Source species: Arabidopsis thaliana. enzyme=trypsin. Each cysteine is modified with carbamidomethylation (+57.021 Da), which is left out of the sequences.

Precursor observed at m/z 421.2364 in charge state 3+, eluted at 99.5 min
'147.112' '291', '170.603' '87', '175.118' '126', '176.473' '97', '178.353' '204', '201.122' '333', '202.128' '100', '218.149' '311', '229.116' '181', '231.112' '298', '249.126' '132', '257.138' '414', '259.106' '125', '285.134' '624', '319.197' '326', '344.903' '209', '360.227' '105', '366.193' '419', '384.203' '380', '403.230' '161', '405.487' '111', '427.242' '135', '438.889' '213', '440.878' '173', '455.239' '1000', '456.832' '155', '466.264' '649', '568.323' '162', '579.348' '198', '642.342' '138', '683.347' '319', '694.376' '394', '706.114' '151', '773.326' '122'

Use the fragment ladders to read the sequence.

Neutral precursor mass: 1260.687 Da, from m/z 421.2364 at charge 3+.

y series | from C-terminus | start H2O + H+ (19.018):
y1 147.112: +128.094 = K
y2 218.149: +71.037 = A
y3 319.197: +101.048 = T
y4 466.264: +147.067 = F
y5 579.348: +113.084 = L/I
y6 694.376: +115.028 = D
Gap between the last y ion and the whole peptide (MH+): 567.32 = a stretch that the mass alone does not identify

b series, N-terminal end first, starting from the mass of a proton (1.007):
b2 285.134: +284.127 = tentatively F + H, order unknown
b3 384.203: +99.069 = V
b4 455.239: +71.036 = A
b5 568.323: +113.084 = L/I
b6 683.347: +115.024 = D

Result: <284.127>VALDLFTAK, incomplete where a mass is shown. I and L are not distinguished.

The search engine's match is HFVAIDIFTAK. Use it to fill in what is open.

Gap 284.127 -> HF (284.127)
Whole peptide: calculated 1260.687 Da, measured 1260.687.

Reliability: 0.99
What each peak is: {"147.11": "y1", "201.12": "y2-NH3", "218.15": "y2", "229.12": "internal ID", "257.14": "a2", "285.13": "b2", "319.20": "y3", "366.19": "b3-H2O", "384.20": "b3", "427.24": "a4", "455.24": "b4", "466.26": "y4", "568.32": "b5", "579.35": "y5", "683.35": "b6", "694.38": "y6"}